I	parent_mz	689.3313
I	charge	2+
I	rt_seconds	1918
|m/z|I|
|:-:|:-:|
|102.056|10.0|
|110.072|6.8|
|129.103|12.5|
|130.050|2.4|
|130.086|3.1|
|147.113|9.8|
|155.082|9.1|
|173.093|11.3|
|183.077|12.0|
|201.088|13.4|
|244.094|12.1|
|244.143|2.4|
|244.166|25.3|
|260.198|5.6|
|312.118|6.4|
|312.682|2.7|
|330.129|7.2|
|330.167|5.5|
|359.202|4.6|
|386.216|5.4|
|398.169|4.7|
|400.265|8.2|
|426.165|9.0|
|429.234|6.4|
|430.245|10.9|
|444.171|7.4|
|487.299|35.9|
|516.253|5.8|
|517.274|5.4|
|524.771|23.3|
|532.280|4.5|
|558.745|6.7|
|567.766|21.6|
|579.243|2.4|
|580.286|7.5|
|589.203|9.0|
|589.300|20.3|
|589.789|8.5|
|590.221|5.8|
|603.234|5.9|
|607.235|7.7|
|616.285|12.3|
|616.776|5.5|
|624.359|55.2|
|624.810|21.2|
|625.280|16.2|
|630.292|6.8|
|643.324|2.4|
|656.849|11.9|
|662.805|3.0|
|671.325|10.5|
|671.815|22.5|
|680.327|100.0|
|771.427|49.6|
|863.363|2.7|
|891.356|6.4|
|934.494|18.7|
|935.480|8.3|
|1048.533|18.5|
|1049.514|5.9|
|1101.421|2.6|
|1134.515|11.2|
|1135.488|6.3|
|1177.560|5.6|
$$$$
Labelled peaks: 147.113 [y1]; 244.166 [y2]; 400.265 [y3]; 487.299 [y4]; 624.359 [y5]; 312.682 [y5^2]; 771.427 [y6]; 386.216 [y6^2]; 934.494 [y7]; 1048.533 [y8]; 524.771 [y8^2]; 1177.560 [y9]; 589.300 [y9^2]; 624.810 [y10^2]; 201.088 [b2]; 330.129 [b3]; 444.171 [b4]; 607.235 [b5]; 891.356 [b7]; 616.285 [b10^2]; 129.103 [y1-18]; 130.086 [y1-17]; 516.253 [y8-17^2]; 580.286 [y9-18^2]; 183.077 [b2-18]; 312.118 [b3-18]; 426.165 [b4-18]; 558.745 [b9-18^2]; 102.056 [a1]; 173.093 [a2]; 579.243 [a5]; 863.363 [a7]; 680.327 [p-18^2]; 244.094 [internal-EN]; 244.143 [internal-SR]; 110.072 [immonium H]
Proposed peptides:
1. EAENYFHSRPK 99%
Precursor mass error: +0.5 ppm
Protein: Pyridoxine-5'-phosphate oxidase (Pnpo, Q91XF0)
Taxon: Mus musculus
Precursor neutral mass: 1376.648 Da
Residues the ladder does not order: none

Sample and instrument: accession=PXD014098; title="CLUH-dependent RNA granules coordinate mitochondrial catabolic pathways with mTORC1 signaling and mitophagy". The sample was prepared from Mus musculus. Conditions of this sample: material: primary hepatocytes; genotype: liver-specific Cluh knockout. Cleaved with trypsin. Instrument: Q Exactive, HCD.